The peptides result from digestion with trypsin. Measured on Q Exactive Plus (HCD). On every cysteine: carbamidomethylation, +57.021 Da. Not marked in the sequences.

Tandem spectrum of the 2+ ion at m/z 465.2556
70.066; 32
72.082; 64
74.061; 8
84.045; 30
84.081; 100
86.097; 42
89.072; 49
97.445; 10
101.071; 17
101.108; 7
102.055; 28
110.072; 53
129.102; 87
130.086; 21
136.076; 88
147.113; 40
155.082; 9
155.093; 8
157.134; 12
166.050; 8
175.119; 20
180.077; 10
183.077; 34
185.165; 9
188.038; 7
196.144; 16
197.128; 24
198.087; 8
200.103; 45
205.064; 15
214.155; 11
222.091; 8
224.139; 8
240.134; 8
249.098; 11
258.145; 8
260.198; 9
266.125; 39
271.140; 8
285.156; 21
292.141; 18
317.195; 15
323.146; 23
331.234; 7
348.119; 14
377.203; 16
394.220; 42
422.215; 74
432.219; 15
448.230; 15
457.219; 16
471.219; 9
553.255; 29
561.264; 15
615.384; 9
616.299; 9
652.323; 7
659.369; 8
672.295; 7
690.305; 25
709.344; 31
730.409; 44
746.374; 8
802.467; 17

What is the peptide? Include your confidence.
AQAEQAALK (prob. 99%)

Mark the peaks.
Imm-K-NH3 (84.081); y1-H2O (129.102); b2 (200.103); y7 (730.409); Imm-L/I (86.097); y1 (147.113); b2-NH3 (183.077); Imm-E-H2O (84.045); Imm-E (102.055); y1-NH3 (130.086); Imm-Q (101.071); y2 (260.198); y6 (659.369); b3 (271.140); y3 (331.234); Imm-K (101.108)

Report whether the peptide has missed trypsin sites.
No missed cleavages.

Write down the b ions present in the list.
b2 and b3.

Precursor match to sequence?
The mass error is -1.2 ppm, as the calculated m/z is 465.2562.

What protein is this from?
Plectin (Plec, Q9QXS1), residues 2295 to 2303.